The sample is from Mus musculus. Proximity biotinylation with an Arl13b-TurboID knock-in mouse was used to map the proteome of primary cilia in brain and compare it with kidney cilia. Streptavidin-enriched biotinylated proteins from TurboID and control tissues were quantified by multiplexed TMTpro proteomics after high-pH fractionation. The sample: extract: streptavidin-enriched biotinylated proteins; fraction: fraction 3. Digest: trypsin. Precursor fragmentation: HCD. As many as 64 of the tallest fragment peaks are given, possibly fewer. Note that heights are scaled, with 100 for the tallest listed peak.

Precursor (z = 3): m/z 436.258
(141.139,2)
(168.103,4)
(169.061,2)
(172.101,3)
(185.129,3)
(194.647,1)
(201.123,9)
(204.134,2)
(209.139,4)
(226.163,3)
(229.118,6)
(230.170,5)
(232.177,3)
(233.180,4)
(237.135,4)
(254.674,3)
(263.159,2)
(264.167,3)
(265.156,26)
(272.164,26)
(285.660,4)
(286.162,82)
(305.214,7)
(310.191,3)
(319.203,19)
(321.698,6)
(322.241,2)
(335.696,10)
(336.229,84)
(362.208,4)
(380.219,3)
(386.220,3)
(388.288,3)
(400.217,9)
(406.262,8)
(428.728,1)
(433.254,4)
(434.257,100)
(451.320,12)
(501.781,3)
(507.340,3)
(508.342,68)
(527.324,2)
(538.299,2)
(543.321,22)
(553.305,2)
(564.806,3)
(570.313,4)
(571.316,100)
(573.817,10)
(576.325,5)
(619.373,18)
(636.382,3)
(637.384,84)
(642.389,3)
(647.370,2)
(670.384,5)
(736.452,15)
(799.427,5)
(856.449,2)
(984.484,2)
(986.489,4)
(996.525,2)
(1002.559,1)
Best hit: [+304.2071]-EPGNPGK[+304.2071]
Estimated confidence: 0.65
Neutral mass: 1305.752 Da
Peaks accounted for:
451.320: y(1)
226.163: y(1)^2+
508.342: y(2)
254.674: y(2)^2+
434.257: b(1)
799.427: b(5)
856.449: b(6)
380.219: y(5)-NH3^2+
406.262: a(1)
305.214: tag ion